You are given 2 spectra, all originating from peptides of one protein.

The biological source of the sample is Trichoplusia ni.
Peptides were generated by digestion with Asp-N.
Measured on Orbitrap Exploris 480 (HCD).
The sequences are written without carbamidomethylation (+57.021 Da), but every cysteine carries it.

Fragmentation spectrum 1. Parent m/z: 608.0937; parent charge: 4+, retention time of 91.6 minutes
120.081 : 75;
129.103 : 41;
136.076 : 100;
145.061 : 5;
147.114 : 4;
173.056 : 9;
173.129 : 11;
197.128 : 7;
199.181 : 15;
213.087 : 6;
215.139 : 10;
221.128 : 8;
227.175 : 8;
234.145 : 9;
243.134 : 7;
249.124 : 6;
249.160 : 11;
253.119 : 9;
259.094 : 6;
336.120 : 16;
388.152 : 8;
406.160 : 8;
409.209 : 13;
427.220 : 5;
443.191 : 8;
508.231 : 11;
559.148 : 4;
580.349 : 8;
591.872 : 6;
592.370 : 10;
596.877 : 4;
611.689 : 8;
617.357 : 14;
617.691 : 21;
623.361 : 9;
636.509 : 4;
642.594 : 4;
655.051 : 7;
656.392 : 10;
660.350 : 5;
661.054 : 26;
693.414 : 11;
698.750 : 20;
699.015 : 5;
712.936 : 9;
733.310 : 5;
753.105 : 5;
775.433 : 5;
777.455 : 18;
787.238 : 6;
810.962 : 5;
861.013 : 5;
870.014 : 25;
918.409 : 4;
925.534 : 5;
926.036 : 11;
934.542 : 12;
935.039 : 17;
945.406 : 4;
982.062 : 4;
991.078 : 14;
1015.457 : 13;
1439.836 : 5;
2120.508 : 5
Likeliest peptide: DGYILEGKELEFYLRKIKSK [99%]
Annotation:
120.081  imm(F)
129.103  y1-H2O
136.076  imm(Y)
145.061  a2
147.114  y1
173.056  b2
199.181  int IL-CO
215.139  int LE-CO
227.175  int IL
234.145  y2
243.134  int LE
336.120  b3
580.349  y14+++
591.872  y9++
623.361  y15+++
656.392  y10++
661.054  y16+++
698.750  y17+++
712.936  y11++
753.105  y18+++
777.455  y12++
861.013  y14-H2O++
870.014  y14++
925.534  y15-H2O++
926.036  y15-NH3++
934.542  y15++
935.039  y15++ M+1
982.062  y16-H2O++
991.078  y16++

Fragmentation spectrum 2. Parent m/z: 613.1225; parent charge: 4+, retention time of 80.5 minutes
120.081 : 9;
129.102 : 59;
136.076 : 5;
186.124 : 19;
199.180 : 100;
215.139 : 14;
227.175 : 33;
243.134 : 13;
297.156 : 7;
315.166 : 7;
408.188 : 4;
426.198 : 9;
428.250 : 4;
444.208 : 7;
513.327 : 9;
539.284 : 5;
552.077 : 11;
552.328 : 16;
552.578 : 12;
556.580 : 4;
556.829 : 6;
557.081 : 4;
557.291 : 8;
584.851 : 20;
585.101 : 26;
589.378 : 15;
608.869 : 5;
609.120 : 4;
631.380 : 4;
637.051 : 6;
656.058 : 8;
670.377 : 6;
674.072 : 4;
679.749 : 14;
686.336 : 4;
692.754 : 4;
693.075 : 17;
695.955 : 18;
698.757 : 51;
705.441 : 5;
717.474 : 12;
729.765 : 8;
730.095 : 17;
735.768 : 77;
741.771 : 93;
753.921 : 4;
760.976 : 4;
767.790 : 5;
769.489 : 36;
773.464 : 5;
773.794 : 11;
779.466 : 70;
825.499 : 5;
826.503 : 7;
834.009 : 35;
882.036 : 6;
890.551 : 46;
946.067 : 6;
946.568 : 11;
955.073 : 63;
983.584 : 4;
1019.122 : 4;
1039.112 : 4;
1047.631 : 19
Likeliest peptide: ILEGKELEFYLRKIKSKRAK [99%]
Annotation:
120.081  imm(F)
129.102  y1-H2O
136.076  imm(Y)
186.124  int GK
199.180  a2
215.139  int LE-CO
227.175  b2
243.134  int LE
297.156  int EGK-H2O
315.166  int EGK
428.250  int LEGK
444.208  int EGKE
513.327  y12+++
556.580  y18++++
556.829  y18++++ M+1
557.081  y18++++ M+2
584.851  y19++++
585.101  y19++++ M+1
589.378  y5
608.869  p-NH3++++
609.120  p-NH3++++ M+1
637.051  y15+++
670.377  b6
679.749  y16+++
695.955  y11++
698.757  y17+++
717.474  y6
741.771  y18+++
760.976  y12-NH3++
769.489  y12++
779.466  y19+++
825.499  y13-NH3++
834.009  y13++
882.036  y14-NH3++
890.551  y14++
946.067  y15-H2O++
946.568  y15-NH3++
955.073  y15++
1019.122  y16++
1039.112  y17-NH3++
1047.631  y17++

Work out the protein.
40S ribosomal protein S8 (LOC113492881, A0A7E5VDL2).

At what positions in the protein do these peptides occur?
DGYILEGKELEFYLRKIKSK (186-205), ILEGKELEFYLRKIKSKRAK (189-208).

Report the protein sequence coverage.
23 of 208 residues, which is 11%.